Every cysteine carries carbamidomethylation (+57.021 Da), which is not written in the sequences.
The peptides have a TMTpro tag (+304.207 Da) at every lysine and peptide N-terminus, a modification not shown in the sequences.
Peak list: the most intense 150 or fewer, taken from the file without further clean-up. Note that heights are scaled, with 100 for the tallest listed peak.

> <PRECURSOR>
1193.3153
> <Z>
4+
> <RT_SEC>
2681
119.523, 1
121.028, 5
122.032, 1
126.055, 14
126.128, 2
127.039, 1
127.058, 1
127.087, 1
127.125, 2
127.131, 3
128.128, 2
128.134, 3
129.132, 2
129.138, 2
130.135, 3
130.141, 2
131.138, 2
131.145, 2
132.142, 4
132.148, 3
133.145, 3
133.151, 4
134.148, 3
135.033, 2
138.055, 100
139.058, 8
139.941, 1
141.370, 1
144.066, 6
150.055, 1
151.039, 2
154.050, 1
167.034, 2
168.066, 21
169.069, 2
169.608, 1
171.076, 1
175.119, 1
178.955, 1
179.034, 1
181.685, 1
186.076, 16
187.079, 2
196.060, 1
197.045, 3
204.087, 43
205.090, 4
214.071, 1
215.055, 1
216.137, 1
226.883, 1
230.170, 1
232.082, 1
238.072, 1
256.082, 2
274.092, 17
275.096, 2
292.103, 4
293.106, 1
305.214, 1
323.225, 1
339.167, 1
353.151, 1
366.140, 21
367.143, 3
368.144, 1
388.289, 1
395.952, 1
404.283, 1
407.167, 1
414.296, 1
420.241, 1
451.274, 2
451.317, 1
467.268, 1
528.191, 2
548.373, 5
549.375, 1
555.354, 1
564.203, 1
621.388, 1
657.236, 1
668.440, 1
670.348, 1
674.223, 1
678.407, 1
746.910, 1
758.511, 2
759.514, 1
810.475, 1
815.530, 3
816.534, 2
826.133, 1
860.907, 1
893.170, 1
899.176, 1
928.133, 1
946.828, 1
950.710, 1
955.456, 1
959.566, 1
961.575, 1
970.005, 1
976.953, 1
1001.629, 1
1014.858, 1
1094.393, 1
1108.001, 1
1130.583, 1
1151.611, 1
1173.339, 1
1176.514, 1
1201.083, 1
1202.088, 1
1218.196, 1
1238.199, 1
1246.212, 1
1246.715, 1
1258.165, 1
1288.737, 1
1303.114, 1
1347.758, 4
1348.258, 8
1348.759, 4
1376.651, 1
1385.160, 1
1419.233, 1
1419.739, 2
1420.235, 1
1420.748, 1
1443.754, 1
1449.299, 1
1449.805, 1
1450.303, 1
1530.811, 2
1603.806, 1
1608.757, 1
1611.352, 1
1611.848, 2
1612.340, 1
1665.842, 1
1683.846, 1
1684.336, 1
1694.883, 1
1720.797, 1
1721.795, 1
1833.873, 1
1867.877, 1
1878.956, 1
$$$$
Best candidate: no peptide assigned
Precursor neutral mass: 4769.232 Da

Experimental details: Sample: Homo sapiens. Sample conditions: material: aortic valve leaflet; extract: guanidine HCl extract, glycopeptide enriched (HILIC-Z); multiplexed groups: control valve, noncalcified and calcified regions of diseased valve, pooled reference. Enzyme: trypsin. Instrument = Orbitrap Ascend; fragmentation = HCD.